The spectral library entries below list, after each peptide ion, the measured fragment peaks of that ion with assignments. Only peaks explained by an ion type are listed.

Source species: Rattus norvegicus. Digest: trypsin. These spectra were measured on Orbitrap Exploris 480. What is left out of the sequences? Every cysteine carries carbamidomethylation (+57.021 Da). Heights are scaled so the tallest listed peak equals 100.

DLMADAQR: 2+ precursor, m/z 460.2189
[175.119, 46%] y1
[201.123, 100%] a2
[229.118, 27%] b2
[286.151, 4%] y2-NH3
[303.178, 3%] y2
[374.215, 27%] y3
[489.241, 21%] y4
[560.279, 54%] y5
[691.319, 58%] y6
Probability correct: 99%

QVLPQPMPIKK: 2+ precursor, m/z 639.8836
[129.102, 54%] y1-H2O
[147.113, 22%] y1
[198.123, 11%] int PQ-CO
[200.139, 76%] a2
[226.118, 49%] int PQ
[228.134, 66%] b2
[229.100, 4%] int PM
[242.186, 2%] int IK
[275.207, 14%] y2
[323.170, 2%] int PQP
[326.153, 2%] int PMP
[339.239, 15%] int PIK
[341.218, 22%] b3
[412.741, 4%] y7-NH3++
[439.237, 9%] int PMPI
[454.212, 8%] int PQPM
[469.778, 16%] y8++
[485.344, 48%] y4
[526.321, 4%] y9++
[548.319, 4%] b5-H2O
[567.338, 6%] y10-NH3++
[616.387, 4%] y5
[630.877, 9%] parent-H2O++
[631.378, 11%] parent-H2O++ isotope
[664.350, 7%] int PQPMPI
[713.438, 79%] y6
[776.411, 5%] b7-H2O
[824.471, 11%] y7-NH3
[841.495, 3%] y7
[938.549, 100%] y8
[986.546, 5%] b9-H2O
[1051.634, 27%] y9
[1150.701, 3%] y10
Probability correct: 99%

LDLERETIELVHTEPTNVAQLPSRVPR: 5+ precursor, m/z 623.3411
[143.118, 12%] int VA-CO
[171.113, 10%] int VA
[175.119, 13%] y1
[185.165, 13%] int LV-CO
[186.124, 6%] y3++
[187.144, 5%] int TI-CO
[200.103, 8%] int AQ
[201.123, 41%] a2
[213.160, 6%] int LV
[215.139, 8%] int TI
[229.118, 34%] b2
[237.135, 5%] int VH
[239.114, 9%] int HT
[243.134, 8%] int LE
[272.172, 6%] y2
[517.273, 9%] b13+++
[694.399, 20%] y6-NH3
[711.427, 13%] y6
[824.508, 14%] y7
[829.445, 9%] y22+++
[857.436, 16%] b7
[952.568, 33%] y8
[1023.605, 100%] y9
[1099.564, 25%] b9
[1122.673, 27%] y10
[1236.718, 43%] y11
[1311.717, 10%] b11
[1321.715, 8%] y23++
[1337.774, 12%] y12
[1377.731, 7%] y24-NH3++
[1434.819, 6%] y13
[1448.777, 6%] b12
[1531.811, 6%] b13-H2O
[1563.859, 25%] y14
[1664.906, 60%] y15
[1678.864, 19%] b14
[1801.967, 57%] y16
[1858.954, 9%] b16-H2O
[1901.036, 10%] y17
[1991.014, 14%] b17
[2143.163, 9%] y19
[2771.485, 5%] y24
[2866.535, 16%] y25-H2O
[2999.594, 51%] y26
Probability correct: 99%